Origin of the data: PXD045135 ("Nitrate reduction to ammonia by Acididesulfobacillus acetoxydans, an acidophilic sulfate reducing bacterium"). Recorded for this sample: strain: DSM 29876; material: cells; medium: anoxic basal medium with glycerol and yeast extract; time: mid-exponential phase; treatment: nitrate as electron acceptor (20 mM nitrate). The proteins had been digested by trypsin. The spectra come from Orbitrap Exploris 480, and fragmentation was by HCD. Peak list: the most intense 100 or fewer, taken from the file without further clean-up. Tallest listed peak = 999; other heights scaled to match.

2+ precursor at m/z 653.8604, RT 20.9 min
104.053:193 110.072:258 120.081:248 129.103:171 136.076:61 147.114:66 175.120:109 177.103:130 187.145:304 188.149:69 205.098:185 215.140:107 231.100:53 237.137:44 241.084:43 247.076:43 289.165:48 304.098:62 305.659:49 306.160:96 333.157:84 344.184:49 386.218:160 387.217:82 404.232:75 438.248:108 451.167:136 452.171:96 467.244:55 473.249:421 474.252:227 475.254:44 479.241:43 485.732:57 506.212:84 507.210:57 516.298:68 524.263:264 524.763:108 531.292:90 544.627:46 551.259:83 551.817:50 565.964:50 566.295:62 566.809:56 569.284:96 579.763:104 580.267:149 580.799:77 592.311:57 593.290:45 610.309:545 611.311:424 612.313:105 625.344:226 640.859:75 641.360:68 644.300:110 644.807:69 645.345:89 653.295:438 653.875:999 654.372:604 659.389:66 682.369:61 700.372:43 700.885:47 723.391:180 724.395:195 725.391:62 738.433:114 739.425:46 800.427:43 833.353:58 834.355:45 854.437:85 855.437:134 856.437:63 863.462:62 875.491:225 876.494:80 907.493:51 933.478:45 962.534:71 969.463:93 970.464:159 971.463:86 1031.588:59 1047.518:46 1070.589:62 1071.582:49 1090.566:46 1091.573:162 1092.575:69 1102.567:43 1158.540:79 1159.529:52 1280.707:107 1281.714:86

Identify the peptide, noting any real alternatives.
GFAGVHIGGHNIK
Match confidence: 0.99
Lower-ranked matches: -

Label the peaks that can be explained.
- 147.11: y1
- 625.34: y6
- 738.43: y7
- 875.49: y8
- 438.25: y8^2
- 1031.59: y10
- 516.30: y10^2
- 551.82: y11^2
- 205.10: b2
- 333.16: b4
- 569.28: b6
- 682.37: b7
- 933.48: b10
- 467.24: b10^2
- 1047.52: b11
- 524.26: b11^2
- 580.80: b12^2
- 129.10: y1-H2O
- 177.10: a2
- 645.35: prec-NH3^2
- 110.07: H immonium
- 120.08: F immonium
- 524.76: b11^2 iso1
- 876.49: y8 iso1

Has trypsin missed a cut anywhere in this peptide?
None were missed.